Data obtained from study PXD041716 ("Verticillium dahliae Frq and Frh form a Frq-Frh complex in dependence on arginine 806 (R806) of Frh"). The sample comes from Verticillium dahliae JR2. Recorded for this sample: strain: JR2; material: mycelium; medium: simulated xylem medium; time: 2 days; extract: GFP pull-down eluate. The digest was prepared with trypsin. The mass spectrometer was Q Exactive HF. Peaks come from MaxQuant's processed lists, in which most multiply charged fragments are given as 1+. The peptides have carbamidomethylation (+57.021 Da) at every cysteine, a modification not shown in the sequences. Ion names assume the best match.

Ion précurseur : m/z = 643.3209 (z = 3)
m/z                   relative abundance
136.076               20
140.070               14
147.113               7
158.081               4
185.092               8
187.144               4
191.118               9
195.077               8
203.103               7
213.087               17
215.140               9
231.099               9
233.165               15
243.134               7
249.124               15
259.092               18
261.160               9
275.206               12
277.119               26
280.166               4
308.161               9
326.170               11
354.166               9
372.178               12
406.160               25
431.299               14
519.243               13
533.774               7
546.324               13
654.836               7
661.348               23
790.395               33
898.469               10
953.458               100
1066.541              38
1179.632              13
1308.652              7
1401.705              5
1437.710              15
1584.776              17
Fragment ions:
Y immonium	136.076
y1	147.113
int(TL-CO)	187.144
a2	203.103
b2-H2O	213.087
int(TL)	215.140
b2	231.099
int(LF-CO)	233.165
int(EL)	243.134
int(FE-CO)	249.124
int(EE)	259.092
int(LF)	261.160
y2	275.206
int(FE)	277.119
b3-H2O	326.170
int(EEL-H2O)	354.166
int(EEL)	372.178
int(FEE)	406.160
y4	431.299
int(LFEE)	519.243
y9 2+	533.774
y5	546.324
y11 2+	654.836
y6	661.348
y7	790.395
y8	953.458
y9	1066.541
y10	1179.632
y12	1437.710
y13	1584.776
Proposed peptides:
1) ETLFEELLYEDDGVKK, probability 0.99
Modifications: none
Formula: C87H134N18O31
Calculated mass: 1926.9462 Da
Precursor error: -2.8 ppm
Matched intensity: 87%
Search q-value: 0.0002